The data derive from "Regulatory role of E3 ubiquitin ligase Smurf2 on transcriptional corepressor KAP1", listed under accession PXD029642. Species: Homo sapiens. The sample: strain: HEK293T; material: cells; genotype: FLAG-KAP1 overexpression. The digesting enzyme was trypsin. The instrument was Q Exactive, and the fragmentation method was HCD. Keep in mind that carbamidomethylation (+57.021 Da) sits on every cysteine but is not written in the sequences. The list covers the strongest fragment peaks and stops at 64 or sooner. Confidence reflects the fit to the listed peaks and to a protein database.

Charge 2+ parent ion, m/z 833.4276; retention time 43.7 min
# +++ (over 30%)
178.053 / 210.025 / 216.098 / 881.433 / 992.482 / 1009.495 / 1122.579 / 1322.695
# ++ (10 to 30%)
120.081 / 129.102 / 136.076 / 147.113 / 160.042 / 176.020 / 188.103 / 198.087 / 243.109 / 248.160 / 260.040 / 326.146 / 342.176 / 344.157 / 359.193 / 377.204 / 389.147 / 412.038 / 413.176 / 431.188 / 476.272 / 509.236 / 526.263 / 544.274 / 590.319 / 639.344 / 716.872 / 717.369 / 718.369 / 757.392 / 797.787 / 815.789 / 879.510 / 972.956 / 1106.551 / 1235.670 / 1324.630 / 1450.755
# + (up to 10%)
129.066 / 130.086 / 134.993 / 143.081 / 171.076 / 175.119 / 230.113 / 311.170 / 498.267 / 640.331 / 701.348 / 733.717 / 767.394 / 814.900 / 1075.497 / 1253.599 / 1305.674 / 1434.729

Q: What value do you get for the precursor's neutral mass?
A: Neutral mass = 2 × (m/z − 1.00728) = 1664.841 Da.

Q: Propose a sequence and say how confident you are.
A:
* NTQSLIQYQNVETK (firm)

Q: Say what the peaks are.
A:
1122.579 → y9
1009.495 → y8
881.433 → y7
1322.695 → y11
216.098 → b2
413.176 → b4-18
526.263 → b5-18
1235.670 → y10
377.204 → y3
718.369 → y6
136.076 → imm(Y)
344.157 → b3
431.188 → b4
243.109 → internal QN
590.319 → y5
248.160 → y2
198.087 → b2-18
544.274 → b5
359.193 → y3-18
188.103 → a2
326.146 → b3-18
129.102 → y1-18
342.176 → internal QNV
147.113 → y1
717.369 → y12-17(2+)
1450.755 → y12
639.344 → b6-18
716.872 → y12-18(2+)
476.272 → y4
640.331 → b6-17
1305.674 → y11-17
230.113 → internal TQ
130.086 → y1-17
701.348 → y6-17

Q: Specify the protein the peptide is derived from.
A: Zinc finger protein 300 (ZNF300, Q96RE9), residues 252 to 265.

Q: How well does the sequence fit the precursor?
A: The calculated m/z equals 833.4258; accordingly, the error equals +2.2 ppm.